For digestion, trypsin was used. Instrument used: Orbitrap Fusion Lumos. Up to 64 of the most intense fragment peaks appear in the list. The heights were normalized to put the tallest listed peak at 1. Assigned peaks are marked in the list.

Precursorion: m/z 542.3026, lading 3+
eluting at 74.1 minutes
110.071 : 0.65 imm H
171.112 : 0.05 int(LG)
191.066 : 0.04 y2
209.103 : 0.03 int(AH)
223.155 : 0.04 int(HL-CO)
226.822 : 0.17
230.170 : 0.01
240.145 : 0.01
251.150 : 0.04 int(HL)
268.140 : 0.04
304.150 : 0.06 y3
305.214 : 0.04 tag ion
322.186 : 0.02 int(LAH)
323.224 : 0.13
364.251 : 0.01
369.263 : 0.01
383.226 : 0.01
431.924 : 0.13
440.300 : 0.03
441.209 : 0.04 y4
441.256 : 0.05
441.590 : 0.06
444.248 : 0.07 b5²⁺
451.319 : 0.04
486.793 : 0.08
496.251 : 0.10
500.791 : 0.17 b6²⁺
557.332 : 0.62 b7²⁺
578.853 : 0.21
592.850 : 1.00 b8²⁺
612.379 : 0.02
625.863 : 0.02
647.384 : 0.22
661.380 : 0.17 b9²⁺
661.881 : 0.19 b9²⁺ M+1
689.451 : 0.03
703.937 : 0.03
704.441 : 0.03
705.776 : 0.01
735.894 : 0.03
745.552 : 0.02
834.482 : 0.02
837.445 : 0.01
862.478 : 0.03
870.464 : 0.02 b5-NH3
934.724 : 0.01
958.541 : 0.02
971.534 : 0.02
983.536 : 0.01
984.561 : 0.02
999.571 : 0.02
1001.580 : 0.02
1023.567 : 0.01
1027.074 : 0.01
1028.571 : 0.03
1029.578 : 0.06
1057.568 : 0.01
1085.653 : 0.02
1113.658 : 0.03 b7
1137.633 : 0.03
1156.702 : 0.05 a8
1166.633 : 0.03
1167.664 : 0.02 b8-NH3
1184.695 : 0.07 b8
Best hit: (+304.21)-Q(-17.03)RLDSLLAHLGD
Probability: 60%
Competing matches: none of these (prob. 40%)